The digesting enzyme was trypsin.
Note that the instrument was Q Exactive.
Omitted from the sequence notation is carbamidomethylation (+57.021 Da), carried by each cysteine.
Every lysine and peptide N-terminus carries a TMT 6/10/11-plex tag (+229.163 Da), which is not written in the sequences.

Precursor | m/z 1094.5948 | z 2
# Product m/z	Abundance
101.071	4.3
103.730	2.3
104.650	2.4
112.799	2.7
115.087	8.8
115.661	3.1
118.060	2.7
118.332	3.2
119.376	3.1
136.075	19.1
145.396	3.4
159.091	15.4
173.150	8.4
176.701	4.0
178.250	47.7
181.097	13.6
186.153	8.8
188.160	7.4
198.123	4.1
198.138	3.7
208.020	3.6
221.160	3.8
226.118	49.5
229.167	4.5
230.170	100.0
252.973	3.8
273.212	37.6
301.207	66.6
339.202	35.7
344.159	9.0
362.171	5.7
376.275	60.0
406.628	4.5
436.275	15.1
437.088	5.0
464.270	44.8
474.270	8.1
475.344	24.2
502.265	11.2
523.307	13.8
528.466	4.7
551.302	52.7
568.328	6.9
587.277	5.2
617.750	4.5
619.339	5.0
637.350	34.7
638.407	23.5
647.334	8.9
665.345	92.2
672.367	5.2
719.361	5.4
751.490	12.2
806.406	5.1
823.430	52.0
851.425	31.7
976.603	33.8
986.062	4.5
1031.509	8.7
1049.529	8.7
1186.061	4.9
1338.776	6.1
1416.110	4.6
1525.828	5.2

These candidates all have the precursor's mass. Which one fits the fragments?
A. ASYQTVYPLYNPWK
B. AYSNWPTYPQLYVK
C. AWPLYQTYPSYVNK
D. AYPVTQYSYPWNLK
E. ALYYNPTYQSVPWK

B, peptide AYSNWPTYPQLYVK. Looking at matched b and y ions, we get 3 for A, 11 for B, 2 for C, 3 for D and 4 for E.

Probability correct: 0.99
Interpreted peaks:
376.28,y1
475.34,y2
638.41,y3
751.49,y4
976.60,y6
301.21,b1
464.27,b2
551.30,b3
665.35,b4
851.43,b5
1049.53,b7
647.33,b4-18
1031.51,b7-18
273.21,a1
436.28,a2
523.31,a3
637.35,a4
823.43,a5
198.12,int PQ-28
226.12,int PQ
339.20,int PQL
344.16,int PTY-18
362.17,int PTY
502.27,int YPQL
587.28,int PTYPQ
101.07,imm Q
136.08,imm Y
159.09,imm W
230.17,whole tag